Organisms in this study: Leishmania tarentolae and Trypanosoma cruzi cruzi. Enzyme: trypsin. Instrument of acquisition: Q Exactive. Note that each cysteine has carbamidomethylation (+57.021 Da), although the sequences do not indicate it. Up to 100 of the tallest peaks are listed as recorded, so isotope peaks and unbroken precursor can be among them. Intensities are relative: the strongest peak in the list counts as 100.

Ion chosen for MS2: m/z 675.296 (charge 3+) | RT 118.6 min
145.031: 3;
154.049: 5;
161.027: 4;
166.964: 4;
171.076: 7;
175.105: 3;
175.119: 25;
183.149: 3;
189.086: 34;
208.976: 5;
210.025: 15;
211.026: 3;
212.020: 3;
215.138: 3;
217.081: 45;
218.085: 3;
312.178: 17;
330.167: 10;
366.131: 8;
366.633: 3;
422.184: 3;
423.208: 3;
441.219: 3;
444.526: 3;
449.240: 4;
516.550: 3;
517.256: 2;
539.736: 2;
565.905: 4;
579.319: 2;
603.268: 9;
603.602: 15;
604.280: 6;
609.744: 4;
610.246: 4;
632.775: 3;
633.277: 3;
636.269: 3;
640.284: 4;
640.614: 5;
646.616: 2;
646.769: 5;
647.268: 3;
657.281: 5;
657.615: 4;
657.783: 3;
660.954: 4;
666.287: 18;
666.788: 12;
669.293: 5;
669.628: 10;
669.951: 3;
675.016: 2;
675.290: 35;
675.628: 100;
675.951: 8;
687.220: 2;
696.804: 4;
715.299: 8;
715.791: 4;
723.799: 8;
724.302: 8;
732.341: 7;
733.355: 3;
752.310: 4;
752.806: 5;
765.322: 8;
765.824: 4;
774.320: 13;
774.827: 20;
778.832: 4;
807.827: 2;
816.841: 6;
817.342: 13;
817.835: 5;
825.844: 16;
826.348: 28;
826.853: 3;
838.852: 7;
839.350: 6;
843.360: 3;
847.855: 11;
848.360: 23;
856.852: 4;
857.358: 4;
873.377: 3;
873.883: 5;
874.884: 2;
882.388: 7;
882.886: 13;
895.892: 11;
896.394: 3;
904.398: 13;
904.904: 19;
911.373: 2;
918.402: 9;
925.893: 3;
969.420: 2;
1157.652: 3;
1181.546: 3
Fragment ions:
  217.081 b2
  675.290 prec 3+
  189.086 a2
  175.119 y1
  774.827 y12 2+ isotope
  904.904 y14 2+ isotope
  312.178 y2
  603.602 y14 3+ isotope
  774.320 y12 2+
  904.398 y14 2+
  847.855 y13 2+
  895.892 y14-NH3 2+
  669.628 prec-H2O 3+ isotope
  330.167 b3
  603.268 y14 3+
  918.402 y7
  724.302 y11 2+ isotope
  723.799 y11 2+
  765.322 y12-H2O 2+
  838.852 y13-H2O 2+
  732.341 y5
  604.280 y4
  839.350 y13-H2O 2+ isotope
  669.293 prec-H2O 3+
  765.824 y12-H2O 2+ isotope
  843.360 y6-H2O
  422.184 y6-H2O 2+
  218.085 b2 isotope
  441.219 y3
  423.208 y3-H2O
  896.394 y14-NH3 2+ isotope
Possible sequences: {"SELFTDIYVGEQYEHR, carrying a calcium ion in place of two protons (+37.947 Da) at an undetermined site": 0.90}